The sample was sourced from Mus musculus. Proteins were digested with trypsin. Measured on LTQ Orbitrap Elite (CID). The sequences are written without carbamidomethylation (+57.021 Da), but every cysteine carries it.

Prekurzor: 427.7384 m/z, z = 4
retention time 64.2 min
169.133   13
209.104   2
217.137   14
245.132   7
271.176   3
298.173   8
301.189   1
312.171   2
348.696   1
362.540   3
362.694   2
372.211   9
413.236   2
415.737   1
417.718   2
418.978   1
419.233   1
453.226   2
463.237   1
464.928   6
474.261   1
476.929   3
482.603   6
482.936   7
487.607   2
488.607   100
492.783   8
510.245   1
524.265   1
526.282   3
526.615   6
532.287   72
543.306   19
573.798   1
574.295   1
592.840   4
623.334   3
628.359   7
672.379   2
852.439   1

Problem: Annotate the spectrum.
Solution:
int. AH: 209.104
a2: 217.137
b2: 245.132
y3: 301.189
b6(2+): 312.171
y10(3+): 362.540
b7(2+): 362.694
y7(2+): 372.211
b8-H2O(2+): 417.718
b4: 453.226
y13(3+): 464.928
b9-H2O(2+): 474.261
y14(3+): 488.607
y9(2+): 492.783
b5: 524.265
y15(3+): 532.287
y10(2+): 543.306
y11(2+): 592.840
b6: 623.334
y12(2+): 628.359
y6: 672.379
b8: 852.439

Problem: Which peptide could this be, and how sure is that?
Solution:
  LMAHAVTQLANRTPGK (0.99)

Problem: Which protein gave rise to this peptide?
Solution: T-complex protein 1 subunit beta (Cct2, P80314), residues 416 to 431.

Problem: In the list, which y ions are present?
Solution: y3, y6, y7, y9, y10, y11, y12, y13, y14 and y15.

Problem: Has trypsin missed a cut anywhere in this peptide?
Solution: No cut occurred after R12, so the count is 1.

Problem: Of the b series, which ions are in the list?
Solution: b2, b4, b5, b6, b7 and b8.